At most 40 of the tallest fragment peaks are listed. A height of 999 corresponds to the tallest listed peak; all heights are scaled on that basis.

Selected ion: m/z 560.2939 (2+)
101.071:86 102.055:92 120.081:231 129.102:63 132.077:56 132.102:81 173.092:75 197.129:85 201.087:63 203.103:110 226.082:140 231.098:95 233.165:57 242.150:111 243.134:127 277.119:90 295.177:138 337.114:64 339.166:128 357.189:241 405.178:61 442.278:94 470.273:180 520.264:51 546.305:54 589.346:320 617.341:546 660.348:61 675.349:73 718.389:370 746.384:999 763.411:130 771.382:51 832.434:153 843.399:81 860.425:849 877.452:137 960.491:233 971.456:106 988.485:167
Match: AERLFENQL, 99%
Modified residues: none
Calculated monoisotopic mass: 1118.5720 Da
Precursor error: +1.1 ppm
Protein match: Adipocyte plasma membrane-associated protein (APMAP, Q9HDC9)
Protein positions: 91-99
Organism: Homo sapiens
Measured neutral mass: 1118.573 Da
Residues the ladder does not order: A1-E2
Peak labels:
- imm Q, 101.071
- imm E, 102.055
- imm F, 120.081
- y1, 132.102
- a2, 173.092
- b2, 201.087
- y2-H2O, 242.150
- y2-NH3, 243.134
- internal FE, 277.119
- b3, 357.189
- a4, 442.278
- b4, 470.273
- internal ERLF, 546.305
- a5, 589.346
- b5, 617.341
- a6, 718.389
- b6, 746.384
- a7, 832.434
- b7-NH3, 843.399
- b7, 860.425
- a8, 960.491
- b8-NH3, 971.456
- b8, 988.485

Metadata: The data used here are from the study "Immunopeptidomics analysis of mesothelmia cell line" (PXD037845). The analysed material came from Homo sapiens. Enzyme field: none; sample not digested. Instrument used: Orbitrap Fusion.